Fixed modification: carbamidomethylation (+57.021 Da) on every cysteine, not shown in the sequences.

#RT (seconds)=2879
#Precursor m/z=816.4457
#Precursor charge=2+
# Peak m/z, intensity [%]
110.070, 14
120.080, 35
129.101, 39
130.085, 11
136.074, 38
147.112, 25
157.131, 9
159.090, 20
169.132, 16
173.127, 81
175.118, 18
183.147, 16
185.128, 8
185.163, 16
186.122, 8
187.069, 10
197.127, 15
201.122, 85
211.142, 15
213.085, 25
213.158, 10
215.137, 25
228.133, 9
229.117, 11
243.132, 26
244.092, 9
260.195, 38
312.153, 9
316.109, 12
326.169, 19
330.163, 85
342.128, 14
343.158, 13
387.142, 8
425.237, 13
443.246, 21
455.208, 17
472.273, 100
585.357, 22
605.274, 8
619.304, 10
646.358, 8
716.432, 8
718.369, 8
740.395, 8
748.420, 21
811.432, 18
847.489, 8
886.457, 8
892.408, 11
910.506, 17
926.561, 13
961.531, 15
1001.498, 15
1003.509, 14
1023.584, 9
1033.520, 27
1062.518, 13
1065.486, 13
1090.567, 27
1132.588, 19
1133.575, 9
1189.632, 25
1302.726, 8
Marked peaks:
- 147.112: y1 +K
- 260.195: y2 +I
- 472.273: y4 +PD
- 585.357: y5 +L
- 748.420: y6 +Y
- 847.489: y7 +V
- 961.531: y8 +N
- 1090.567: y9 +E
- 1189.632: y10 +V
- 1302.726: y11 +I
- 201.122: b2 +SL
- 330.163: b3 +E
- 443.246: b4 +I
- 129.101: y1-H2O
- 130.085: y1-NH3
- 312.153: b3-H2O
- 425.237: b4-H2O
- 173.127: a2
- 183.147: LP-CO internal
- 185.163: IV-CO internal
- 211.142: LP internal
- 213.085: PD internal
- 213.158: IV internal
- 215.137: LE-CO internal
- 229.117: VE internal
- 243.132: LE internal
- 244.092: EN internal
- 326.169: LPD internal
- 343.158: VEN internal
- 136.074: Imm-Y
Proposed peptide: SLEIVENVYLPDIK
How sure: 99%
PTMs: none
Formula: C75H122N16O24
Calculated mass: 1630.8818 Da
Looks chimeric with: RIDQINAVLNSYGISSIEEAEK [z=3] - y5 605.274, b6 740.395, b7 811.432, b8 910.506, b9 1023.584, y10 1062.518

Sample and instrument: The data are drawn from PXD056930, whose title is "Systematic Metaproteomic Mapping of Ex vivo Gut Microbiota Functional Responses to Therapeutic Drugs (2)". The sample: organism: human gut metagenome; material: feces (ex vivo cultured gut microbiota). Proteins were digested with trypsin. Instrument used: Orbitrap Exploris 480. Fragmentation used: HCD.